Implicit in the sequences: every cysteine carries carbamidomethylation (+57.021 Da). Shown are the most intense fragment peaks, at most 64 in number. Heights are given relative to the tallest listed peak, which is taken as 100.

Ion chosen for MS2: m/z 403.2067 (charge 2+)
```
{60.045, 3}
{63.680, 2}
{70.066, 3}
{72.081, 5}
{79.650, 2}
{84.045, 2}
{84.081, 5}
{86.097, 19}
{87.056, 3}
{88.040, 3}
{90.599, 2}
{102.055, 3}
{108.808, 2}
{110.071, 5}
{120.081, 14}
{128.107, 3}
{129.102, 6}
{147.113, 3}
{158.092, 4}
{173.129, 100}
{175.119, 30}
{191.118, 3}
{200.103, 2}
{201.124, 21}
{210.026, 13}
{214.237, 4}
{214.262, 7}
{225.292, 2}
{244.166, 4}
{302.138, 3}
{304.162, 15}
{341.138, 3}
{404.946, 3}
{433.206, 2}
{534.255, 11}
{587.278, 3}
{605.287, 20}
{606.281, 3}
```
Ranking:
1. SLATEER - 0.99
Chemical formula: C32H56N10O14
Monoisotopic mass: 804.3977 Da
Error: +1.4 ppm
Measured neutral mass: 804.399 Da
Stretches of unproven order: S1-L2
Ion assignments: 60.05 is a1, 84.05 is immonium E-H2O, 86.10 is immonium L/I, 102.06 is immonium E, 158.09 is y1-NH3, 173.13 is a2, 175.12 is y1, 201.12 is b2, 244.17 is a3, 302.14 is ATE internal, 304.16 is y2, 433.21 is y3, 534.26 is y4, 587.28 is y5-H2O, 605.29 is y5

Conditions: Species listed for the study: Bos taurus and Mus musculus. Recorded for this sample: material: retina serial section; section number: 2. Enzyme used for proteolysis: trypsin. Spectra were acquired by HCD fragmentation; the instrument was Q Exactive HF.